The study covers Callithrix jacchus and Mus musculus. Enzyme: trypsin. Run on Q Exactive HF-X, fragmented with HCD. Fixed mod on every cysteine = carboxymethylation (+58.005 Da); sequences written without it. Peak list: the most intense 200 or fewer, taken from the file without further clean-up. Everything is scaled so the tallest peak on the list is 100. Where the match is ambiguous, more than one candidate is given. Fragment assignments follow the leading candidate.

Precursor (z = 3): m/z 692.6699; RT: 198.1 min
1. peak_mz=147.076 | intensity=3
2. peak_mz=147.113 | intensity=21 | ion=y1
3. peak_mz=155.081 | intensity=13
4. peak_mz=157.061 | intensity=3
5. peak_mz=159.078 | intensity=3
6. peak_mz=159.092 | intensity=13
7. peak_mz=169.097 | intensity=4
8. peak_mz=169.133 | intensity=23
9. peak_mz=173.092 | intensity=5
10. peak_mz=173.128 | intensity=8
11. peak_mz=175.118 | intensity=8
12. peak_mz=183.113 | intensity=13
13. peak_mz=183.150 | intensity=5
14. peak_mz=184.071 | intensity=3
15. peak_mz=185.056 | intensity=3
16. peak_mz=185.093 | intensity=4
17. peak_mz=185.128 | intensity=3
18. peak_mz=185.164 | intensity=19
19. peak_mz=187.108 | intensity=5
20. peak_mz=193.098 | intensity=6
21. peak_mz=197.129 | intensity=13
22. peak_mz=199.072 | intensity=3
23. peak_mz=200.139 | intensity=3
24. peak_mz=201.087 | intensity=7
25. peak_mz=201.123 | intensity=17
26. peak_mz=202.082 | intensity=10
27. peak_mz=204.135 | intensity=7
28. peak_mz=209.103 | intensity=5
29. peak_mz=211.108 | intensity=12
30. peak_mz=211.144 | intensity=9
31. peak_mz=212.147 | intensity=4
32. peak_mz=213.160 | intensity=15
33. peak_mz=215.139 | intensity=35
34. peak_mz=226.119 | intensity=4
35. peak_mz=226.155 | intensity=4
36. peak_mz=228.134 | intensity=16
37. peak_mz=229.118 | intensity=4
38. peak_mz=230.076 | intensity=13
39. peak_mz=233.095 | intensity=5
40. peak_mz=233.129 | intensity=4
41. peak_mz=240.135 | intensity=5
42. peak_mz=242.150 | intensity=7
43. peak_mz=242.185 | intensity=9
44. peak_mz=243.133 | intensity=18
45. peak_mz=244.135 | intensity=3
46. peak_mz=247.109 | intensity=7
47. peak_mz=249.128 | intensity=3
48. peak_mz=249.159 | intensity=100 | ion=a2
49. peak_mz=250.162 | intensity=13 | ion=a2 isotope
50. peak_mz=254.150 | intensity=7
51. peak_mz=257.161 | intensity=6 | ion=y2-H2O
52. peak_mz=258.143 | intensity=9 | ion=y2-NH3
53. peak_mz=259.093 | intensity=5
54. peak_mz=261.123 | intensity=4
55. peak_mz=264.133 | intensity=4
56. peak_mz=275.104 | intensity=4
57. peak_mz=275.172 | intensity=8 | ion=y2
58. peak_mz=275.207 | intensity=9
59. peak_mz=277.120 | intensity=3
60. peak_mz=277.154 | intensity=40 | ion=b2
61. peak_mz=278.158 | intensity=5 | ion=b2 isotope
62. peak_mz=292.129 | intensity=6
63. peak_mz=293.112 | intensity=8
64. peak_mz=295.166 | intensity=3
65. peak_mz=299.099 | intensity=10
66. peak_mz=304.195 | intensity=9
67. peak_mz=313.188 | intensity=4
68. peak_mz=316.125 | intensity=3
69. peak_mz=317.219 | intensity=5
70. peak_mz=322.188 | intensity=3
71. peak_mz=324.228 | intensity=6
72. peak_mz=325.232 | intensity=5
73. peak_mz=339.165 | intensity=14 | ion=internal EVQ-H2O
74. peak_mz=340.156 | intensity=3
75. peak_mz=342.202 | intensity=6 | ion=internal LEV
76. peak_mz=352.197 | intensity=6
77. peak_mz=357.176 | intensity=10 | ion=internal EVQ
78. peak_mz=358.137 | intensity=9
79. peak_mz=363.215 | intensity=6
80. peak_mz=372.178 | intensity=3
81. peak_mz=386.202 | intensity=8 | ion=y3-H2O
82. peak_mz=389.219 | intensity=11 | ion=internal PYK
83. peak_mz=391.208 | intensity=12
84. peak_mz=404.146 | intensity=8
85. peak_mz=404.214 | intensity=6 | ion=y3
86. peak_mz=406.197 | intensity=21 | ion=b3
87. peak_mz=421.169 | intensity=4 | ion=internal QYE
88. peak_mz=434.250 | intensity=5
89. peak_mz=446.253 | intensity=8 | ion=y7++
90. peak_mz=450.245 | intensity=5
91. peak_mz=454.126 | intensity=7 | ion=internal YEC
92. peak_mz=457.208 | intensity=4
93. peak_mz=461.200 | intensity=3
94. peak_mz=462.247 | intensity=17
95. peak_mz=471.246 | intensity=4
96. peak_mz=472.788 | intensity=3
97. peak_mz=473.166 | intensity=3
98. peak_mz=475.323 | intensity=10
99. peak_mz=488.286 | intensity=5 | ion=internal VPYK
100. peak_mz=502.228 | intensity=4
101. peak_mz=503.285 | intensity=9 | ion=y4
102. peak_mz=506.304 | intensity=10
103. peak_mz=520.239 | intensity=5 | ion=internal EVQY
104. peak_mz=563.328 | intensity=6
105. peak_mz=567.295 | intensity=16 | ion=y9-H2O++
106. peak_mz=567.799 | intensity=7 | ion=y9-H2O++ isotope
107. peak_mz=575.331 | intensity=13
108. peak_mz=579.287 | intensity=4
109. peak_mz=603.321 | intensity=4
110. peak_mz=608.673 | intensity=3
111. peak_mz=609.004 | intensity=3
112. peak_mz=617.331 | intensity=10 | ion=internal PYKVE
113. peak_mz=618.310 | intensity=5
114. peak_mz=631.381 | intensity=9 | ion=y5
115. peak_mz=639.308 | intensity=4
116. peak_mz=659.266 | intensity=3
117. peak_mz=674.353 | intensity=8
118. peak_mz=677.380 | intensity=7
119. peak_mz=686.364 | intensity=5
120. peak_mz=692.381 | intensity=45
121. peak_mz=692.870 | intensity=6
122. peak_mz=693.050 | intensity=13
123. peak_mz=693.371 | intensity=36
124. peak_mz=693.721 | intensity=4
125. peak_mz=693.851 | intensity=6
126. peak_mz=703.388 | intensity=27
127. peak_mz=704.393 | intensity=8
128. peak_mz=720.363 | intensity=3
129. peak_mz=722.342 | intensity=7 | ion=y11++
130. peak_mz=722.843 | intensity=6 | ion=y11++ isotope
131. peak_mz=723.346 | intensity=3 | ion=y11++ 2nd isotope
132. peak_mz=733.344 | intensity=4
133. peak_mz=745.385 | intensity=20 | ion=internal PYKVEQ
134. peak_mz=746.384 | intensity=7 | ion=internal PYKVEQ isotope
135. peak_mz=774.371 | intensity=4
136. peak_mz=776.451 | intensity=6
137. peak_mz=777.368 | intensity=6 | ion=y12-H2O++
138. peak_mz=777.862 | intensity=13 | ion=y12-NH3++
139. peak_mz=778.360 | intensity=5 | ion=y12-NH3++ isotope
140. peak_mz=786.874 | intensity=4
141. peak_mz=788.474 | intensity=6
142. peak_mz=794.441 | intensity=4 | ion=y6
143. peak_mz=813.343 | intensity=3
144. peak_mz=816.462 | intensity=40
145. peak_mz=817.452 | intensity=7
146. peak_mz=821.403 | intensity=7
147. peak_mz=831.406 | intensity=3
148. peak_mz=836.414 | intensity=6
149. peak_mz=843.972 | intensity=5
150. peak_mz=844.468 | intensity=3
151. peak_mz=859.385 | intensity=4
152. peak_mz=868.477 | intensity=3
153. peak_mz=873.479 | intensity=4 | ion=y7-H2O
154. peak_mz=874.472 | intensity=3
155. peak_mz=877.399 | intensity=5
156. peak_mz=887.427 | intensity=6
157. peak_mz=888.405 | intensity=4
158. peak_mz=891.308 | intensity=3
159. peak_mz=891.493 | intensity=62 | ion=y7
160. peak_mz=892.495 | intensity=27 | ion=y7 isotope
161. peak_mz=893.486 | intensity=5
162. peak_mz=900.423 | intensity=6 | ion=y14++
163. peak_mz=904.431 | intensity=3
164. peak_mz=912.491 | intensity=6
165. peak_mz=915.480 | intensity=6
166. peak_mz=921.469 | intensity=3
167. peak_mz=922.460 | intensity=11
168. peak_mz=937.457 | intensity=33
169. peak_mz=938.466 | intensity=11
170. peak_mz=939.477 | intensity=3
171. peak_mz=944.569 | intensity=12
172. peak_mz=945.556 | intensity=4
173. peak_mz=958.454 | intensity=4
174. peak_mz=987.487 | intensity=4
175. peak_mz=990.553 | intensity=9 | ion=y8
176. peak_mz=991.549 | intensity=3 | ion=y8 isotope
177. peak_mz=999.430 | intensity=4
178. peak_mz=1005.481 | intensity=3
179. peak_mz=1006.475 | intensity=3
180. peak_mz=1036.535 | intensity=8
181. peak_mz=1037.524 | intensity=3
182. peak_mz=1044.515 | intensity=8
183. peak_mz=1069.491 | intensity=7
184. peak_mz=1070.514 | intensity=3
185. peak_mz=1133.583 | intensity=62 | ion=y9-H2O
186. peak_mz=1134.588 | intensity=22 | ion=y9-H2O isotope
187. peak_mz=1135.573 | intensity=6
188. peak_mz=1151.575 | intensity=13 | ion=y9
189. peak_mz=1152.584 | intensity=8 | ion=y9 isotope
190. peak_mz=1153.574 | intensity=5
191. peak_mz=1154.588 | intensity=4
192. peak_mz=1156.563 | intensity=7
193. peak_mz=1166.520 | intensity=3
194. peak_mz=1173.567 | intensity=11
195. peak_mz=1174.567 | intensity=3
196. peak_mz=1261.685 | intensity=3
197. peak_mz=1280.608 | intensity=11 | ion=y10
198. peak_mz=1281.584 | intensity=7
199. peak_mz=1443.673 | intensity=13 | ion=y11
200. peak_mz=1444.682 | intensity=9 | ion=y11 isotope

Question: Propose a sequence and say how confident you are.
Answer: YLEVQYECVPYKVEQK - 99%

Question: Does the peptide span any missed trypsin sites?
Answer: It contains 1, located after K12.